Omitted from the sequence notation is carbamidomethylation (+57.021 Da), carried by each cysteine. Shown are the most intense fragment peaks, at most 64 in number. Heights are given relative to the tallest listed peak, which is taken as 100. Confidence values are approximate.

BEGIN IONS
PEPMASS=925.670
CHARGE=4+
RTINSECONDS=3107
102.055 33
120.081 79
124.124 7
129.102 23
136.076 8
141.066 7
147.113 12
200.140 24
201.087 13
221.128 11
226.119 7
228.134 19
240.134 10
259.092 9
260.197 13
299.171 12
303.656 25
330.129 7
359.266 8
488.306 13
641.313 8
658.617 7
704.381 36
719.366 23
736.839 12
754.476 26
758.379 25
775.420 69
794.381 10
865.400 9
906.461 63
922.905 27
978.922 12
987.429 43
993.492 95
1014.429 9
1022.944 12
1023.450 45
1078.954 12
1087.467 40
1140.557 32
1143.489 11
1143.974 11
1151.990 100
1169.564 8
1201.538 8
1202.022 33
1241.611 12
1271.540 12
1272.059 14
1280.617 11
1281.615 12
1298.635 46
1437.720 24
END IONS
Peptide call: NAEKELTDRNWDQEDEAEEVGTFSMASEEVLK (confident, 99%)
Mods: none; Calculated mass: 3698.6530 Da; Bond coverage: 18 of 31; Precursor neutral mass: 3698.651 Da; Order not shown by the fragments: N1-D12, Q13-E14, S27-E28
Peaks accounted for:
102.055 imm E
120.081 imm F
129.102 y1-H2O
147.113 y1
201.087 int(AE)
259.092 int(EE)
260.197 y2
330.129 int(EAE)
359.266 y3
488.306 y4
641.313 y12-NH3++
658.617 b16+++
704.381 y6
736.839 b12++
775.420 y7
865.400 b14++
906.461 y8
922.905 b15++
978.922 b16-NH3++
987.429 b16++
993.492 y9
1014.429 b17-NH3++
1022.944 b17++
1078.954 b18-NH3++
1087.467 b18++
1140.557 y10
1151.990 b19++
1241.611 y11
1271.540 b22-H2O++
1272.059 b22-NH3++
1280.617 y12-H2O
1281.615 y12-NH3
1298.635 y12

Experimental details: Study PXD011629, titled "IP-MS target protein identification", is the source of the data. Experimental condition: material: SDS-PAGE gel band of immunoprecipitate; treatment: immunoprecipitation with monoclonal antibody; extract: antibody pull-down, in-gel digest. Peptides were produced with trypsin as the protease. How were the ions fragmented? By HCD.